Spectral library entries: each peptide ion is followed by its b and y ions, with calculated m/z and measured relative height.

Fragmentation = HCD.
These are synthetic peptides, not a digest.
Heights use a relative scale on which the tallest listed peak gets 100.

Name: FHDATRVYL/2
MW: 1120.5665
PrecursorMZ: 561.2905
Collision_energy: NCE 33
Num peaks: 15
132.102 2 y1
285.135 47 b2
295.165 3 y2
364.677 5 b6^2
400.162 7 b3
414.212 3 b7^2
487.756 62 y8^2
495.743 3 b8^2
550.335 2 y4
651.382 7 y5
722.420 29 y6
728.347 2 b6
827.416 2 b7
837.446 100 y7
974.505 4 y8

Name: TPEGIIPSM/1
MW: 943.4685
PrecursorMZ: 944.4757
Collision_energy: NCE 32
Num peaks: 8
199.108 10 b2
237.090 9 y2
328.150 7 b3
334.143 33 y3
385.172 49 b4
447.227 15 y4
498.256 100 b5
611.340 35 b6

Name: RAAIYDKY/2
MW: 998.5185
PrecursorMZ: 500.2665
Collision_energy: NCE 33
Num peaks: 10
182.081 11 y1
299.183 6 b3
310.176 13 y2
409.730 2 b7^2
412.267 34 b4
425.203 3 y3
575.330 36 b5
588.266 1 y4
690.357 100 b6
818.452 12 b7

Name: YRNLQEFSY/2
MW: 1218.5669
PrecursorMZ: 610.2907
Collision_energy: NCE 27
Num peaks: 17
182.081 61 y1
269.113 96 y2
320.172 5 b2
338.182 6 b5^2
402.704 15 b6^2
416.182 9 y3
434.215 4 b3
476.238 6 b7^2
519.754 16 b8^2
545.224 3 y4
547.299 14 b4
673.283 2 y5
675.357 51 b5
804.400 100 b6
951.468 99 b7
1038.500 42 b8
1056.511 3 y8

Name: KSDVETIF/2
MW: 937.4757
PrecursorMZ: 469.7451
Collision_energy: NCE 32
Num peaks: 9
166.086 100 y1
216.134 2 b2
279.170 4 y2
330.664 3 b6^2
331.161 6 b3
430.230 10 b4
559.272 16 b5
660.320 55 b6
773.404 19 b7

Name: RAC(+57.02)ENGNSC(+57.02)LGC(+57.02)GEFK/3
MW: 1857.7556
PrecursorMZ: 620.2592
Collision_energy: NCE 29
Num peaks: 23
147.113 10 y1
228.146 4 b2
294.181 17 y2
344.645 8 b6^2
388.176 8 b3
401.667 4 b7^2
405.694 5 y7^2
423.224 1 y3
445.183 25 b8^2
480.245 11 y4
485.710 2 y8^2
517.219 12 b4
631.262 13 b5
640.276 13 y5
688.283 17 b6
697.297 100 y6
802.326 24 b7
810.381 50 y7
889.358 11 b8
970.412 21 y8
1049.389 12 b9
1057.444 11 y9
1162.473 2 b10

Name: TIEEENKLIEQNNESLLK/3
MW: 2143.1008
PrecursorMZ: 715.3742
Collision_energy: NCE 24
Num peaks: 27
147.113 3 y1
187.144 70 y3^2
215.139 28 b2
260.197 3 y2
344.182 4 b3
460.313 3 y4
473.224 1 b4
473.254 2 y8^2
479.248 2 b8^2
537.775 2 y9^2
589.356 2 y5
703.398 3 y6
714.906 1 y12^2
771.928 4 y13^2
817.441 7 y7
836.449 8 y14^2
844.405 3 b7
900.971 18 y15^2
945.500 7 y8
957.489 23 b8
965.492 100 y16^2
1022.034 1 y17^2
1070.573 4 b9
1074.543 11 y9
1187.627 3 y10
1199.615 1 b10
1300.711 2 y11

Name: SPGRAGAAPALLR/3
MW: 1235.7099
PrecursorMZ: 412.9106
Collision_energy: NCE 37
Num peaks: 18
175.119 48 y1
185.092 4 b2
263.640 2 b6^2
285.192 31 y5^2
288.203 15 y2
299.159 3 b7^2
398.215 6 b4
401.287 44 y3
469.252 2 b5
472.324 100 y4
526.273 10 b6
526.820 24 y11^2
575.346 16 y12^2
597.310 40 b7
668.347 21 b8
711.451 2 y7
768.473 4 y8
839.510 5 y9

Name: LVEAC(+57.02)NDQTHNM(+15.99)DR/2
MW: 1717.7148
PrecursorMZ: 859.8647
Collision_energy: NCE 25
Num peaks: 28
175.119 26 y1
213.160 16 b2
290.146 5 y2
342.202 21 b3
413.239 10 b4
437.181 9 y3
551.224 29 y4
573.270 7 b5
653.749 17 y10^2
687.313 5 b6
688.283 28 y5
689.267 67 y11^2
753.788 100 y12^2
789.331 26 y6
802.340 26 b7
803.323 19 y13^2
917.389 33 y7
930.399 5 b8
1031.446 7 b9
1032.416 14 y8
1146.459 28 y9
1168.505 17 b10
1282.548 9 b11
1306.490 17 y10
1377.527 17 y11
1429.583 5 b12
1506.570 14 y12
1544.610 10 b13